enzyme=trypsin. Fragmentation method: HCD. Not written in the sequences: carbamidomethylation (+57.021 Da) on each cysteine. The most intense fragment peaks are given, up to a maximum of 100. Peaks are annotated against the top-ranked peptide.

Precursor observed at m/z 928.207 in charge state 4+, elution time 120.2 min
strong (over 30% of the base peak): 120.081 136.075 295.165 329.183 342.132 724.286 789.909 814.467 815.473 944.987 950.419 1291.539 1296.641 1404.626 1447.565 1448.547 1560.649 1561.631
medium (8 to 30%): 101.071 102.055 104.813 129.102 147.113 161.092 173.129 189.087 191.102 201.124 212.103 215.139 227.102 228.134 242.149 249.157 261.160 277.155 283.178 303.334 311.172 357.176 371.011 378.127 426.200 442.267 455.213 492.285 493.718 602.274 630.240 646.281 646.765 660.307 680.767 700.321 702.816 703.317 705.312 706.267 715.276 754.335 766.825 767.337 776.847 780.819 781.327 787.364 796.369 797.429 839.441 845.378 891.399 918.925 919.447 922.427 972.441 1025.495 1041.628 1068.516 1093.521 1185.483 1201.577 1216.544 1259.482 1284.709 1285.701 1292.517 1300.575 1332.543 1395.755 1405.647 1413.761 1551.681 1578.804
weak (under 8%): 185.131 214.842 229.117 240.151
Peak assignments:
mz,ion
101.071,immonium Q
102.055,immonium E
120.081,immonium F
129.102,y1-H2O
136.075,immonium Y
147.113,y1
242.149,b2
329.183,a3
357.176,b3
426.200,b4-H2O
789.909,y14++
839.441,y15++
944.987,y17++
1068.516,y19++
1216.544,b11-H2O
1296.641,y11
1578.804,y14
Putative peptide: IQDSEFNGITELNLSCPNVPGKPQVAYDFDLTK - 90%
Formula: C164H253N41O55S | Theoretical neutral mass: 3708.7981 Da | Share of listed intensity explained: 21% | Bonds covered: 8 of 32 | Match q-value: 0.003 | Precursor neutral mass: 3708.799 Da | Order taken from the database: I1-Q2, S4-L14, S15-C16, P17-N18, P20-K22, P23-T32